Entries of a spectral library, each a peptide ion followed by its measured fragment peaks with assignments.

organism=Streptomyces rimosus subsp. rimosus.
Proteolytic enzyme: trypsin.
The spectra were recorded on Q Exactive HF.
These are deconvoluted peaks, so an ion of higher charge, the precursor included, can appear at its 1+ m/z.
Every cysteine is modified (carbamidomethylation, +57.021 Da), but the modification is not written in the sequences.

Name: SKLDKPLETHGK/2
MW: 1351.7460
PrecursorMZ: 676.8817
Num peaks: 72
96.047 11
97.599 18
106.046 39
110.072 54 H immonium
112.983 15
128.748 15
129.103 893 y1-H2O
147.113 20 y1
171.113 22
175.119 39
186.124 31 y2-H2O
191.079 58
191.099 36
195.088 42 int(HG)
198.124 50 b2-H2O
199.105 16 b2-NH3
202.712 15
204.135 183 y2
213.101 17
216.135 320 b2
217.134 17
224.178 16
226.119 53
229.118 16 int(LD)
239.115 34 int(TH)
241.127 17
243.003 16
244.129 32 int(DK)
255.110 36
260.197 17
270.182 49
294.181 18
302.077 16
311.208 150 b3-H2O
319.109 89
323.182 17 y3-H2O
329.219 135 b3
339.204 22
341.192 105 y3
354.179 17
357.214 46 int(KLD)
418.177 90
442.144 20
442.244 130 y4
444.246 218 b4
455.263 28 y8^2
525.820 16
544.318 18
552.808 17
555.799 28
571.287 57 y5
572.340 87 b5
578.295 81 int(PLETH)
612.836 40
613.365 504
633.365 22 y11^2
659.367 28
660.347 48
684.374 22 y6
758.666 22
763.415 52 y7-H2O
781.421 790 y7
909.518 246 y8
934.500 28
1012.563 28 b9
1024.544 282 y9
1121.631 108 a10
1137.631 373 y10
1149.631 97 b10
1206.651 54 b11
1334.742 168
1351.753 999
Match confidence: secure

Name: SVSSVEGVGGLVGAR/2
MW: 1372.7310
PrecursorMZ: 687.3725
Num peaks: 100
98.097 25
101.071 17
102.056 20 E immonium
110.072 88
115.087 27
116.071 30
120.081 59
129.103 33
136.076 34
143.081 16
143.118 19 int(GL-CO)
157.061 25 int(SS-H2O)
158.093 19 y1-NH3
159.076 16
159.113 516 a2
161.092 16
167.155 244
169.098 25 b2-H2O
171.113 21 int(GL)
175.072 29 int(SS)
175.120 189 y1
187.108 405 b2
191.088 27
191.118 19
195.150 175
198.124 19
201.124 25 int(VE-CO)
223.144 244
226.119 73
228.135 38 int(GGL)
229.118 73 int(VE)
238.119 27
241.156 33
246.152 20
251.152 24
256.130 212 b3-H2O
274.140 131 b3
286.143 43 int(VEG)
292.167 45
298.141 32 int(SVE-H2O)
303.178 129 y3
310.177 125
316.150 25 int(SVE)
325.152 187
343.162 243 b4-H2O
355.162 33
361.172 43 b4
375.196 20
385.172 23
393.215 75
397.212 26
402.246 71 y4
403.182 27 int(SSVE)
411.224 30
414.241 32
424.220 82
432.248 32
442.236 99
450.233 84
451.731 25
468.245 47
495.257 27
513.268 16
515.330 28 y5
541.262 18
553.329 37
571.275 18 b6-H2O
572.354 145 y6
610.283 17
628.299 22 b7-H2O
629.375 712 y7
632.305 20
639.325 19
649.332 158
654.312 44
720.369 329
728.443 159 y8
785.464 867 y9
793.392 25
835.396 136
896.496 102 y10-H2O
902.512 123
906.431 67
914.507 999 y10
930.457 37
963.453 245
1013.577 219 y11
1016.505 19
1026.489 23
1044.498 103
1064.502 147
1100.608 182 y12
1115.509 40
1129.622 18
1151.533 242
1169.630 32 y13-H2O
1187.640 349 y13
1250.622 40
1276.630 51
1337.670 33
Match confidence: secure

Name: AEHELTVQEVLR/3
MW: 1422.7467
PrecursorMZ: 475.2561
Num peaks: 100
101.072 340 Q immonium
102.055 206 E immonium
104.053 76
106.048 86
110.072 739 H immonium
112.087 101 R-NH3 immonium
115.087 78
116.071 36
120.081 225
129.065 43
129.102 339
130.086 115
136.076 167
143.118 433
147.113 330
157.097 95
158.092 132 y1-NH3
159.076 46
159.091 65
169.097 78
169.134 45
171.113 104
173.093 38 a2
173.129 83 int(TV-CO)
175.119 999 y1
176.137 38
183.113 35 int(TV-H2O)
183.150 51
185.092 76
185.164 69
187.107 99
187.144 149
191.079 147
191.099 74
197.128 122
199.107 103
199.180 95
201.088 100 b2
201.124 105 int(TV)
204.134 125
210.026 247
212.103 61
213.087 40
226.119 97
227.103 193
228.134 44 int(VQ)
230.113 84
239.114 56 int(EH-CO)
244.129 98
246.156 91
246.181 96
260.198 68
267.109 195 int(EH)
271.177 147 y2-NH3
276.641 77
288.203 394 y2
303.204 81
311.172 110 int(TVQ-H2O)
318.163 61
318.655 91
327.168 42
329.183 45 int(TVQ)
332.157 92 b6-H2O^2
338.147 213 b3
338.185 49
360.199 144
368.196 77
380.193 44 int(HEL)
387.272 399 y3
398.808 39
409.211 48
440.253 46
457.281 420
458.265 438
463.230 76
466.224 50
467.188 410 b4
498.307 45 y4-H2O
516.315 929 y4
533.284 67
552.276 64 a5
562.299 37
580.273 271 b5
607.831 43
626.363 422 y5-H2O
627.347 537 y5-NH3
630.024 42
637.297 50
644.373 984 y5
663.310 719 b6-H2O
681.320 376 b6
693.413 44
734.385 95
743.437 41 y6
761.402 112
762.376 160 b7-H2O
764.442 66
779.430 186
780.409 62
846.750 47
Match confidence: secure

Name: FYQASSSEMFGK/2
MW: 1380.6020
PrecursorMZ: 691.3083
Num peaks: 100
101.072 435 Q immonium
104.054 17 M immonium
110.072 64
120.081 856 F immonium
129.067 24
129.103 123 y1-H2O
130.087 43 y1-NH3
136.076 897 Y immonium
147.077 21
147.113 80 y1
154.098 22
155.082 59
157.062 19
159.077 22 int(AS)
172.108 56 int(QA-CO)
173.129 195
175.120 74
181.098 69
182.093 20
183.078 26
183.114 21
186.124 49 y2-H2O
191.088 30
199.071 25 int(SE-H2O)
199.181 18
200.103 68 int(QA)
201.124 87
204.135 260 y2
207.113 24
217.082 26 int(SE)
227.177 21
249.124 37
250.123 32
270.109 28
270.146 18
275.103 25
277.117 23
283.145 999 a2
292.130 152 int(YQ)
304.114 25 int(SSE)
311.140 205 b2
328.167 22
339.132 23
348.124 28 int(SEM)
351.204 376 y3
357.142 36
363.168 31 int(YQA)
373.139 26
391.155 54
408.152 27
426.165 31
435.157 18 int(SSEM)
439.199 152 b3
444.172 27
462.185 18
482.245 245 y4
486.166 18
504.177 17
510.239 42 b4
522.188 20
555.203 81
572.230 30
573.217 64
575.216 18
611.287 103 y5
618.325 25
634.343 22
651.246 19
698.318 161 y6
703.265 60
721.277 18
724.375 19
747.363 66
767.342 19 y7-H2O
785.351 181 y7
801.440 19
829.415 20
845.483 23
846.442 63
850.333 25
854.370 27 y8-H2O
859.424 27
872.384 427 y8
895.475 23
925.401 52
943.421 574 y9
947.484 80
949.483 36
950.466 17
996.545 30
1035.458 27
1036.449 28
1053.470 334 y10-H2O
1054.455 277 y10-NH3
1071.478 189 y10
1094.541 23
1095.573 18
1181.582 158
1234.537 26 y11
1380.727 202
Match confidence: secure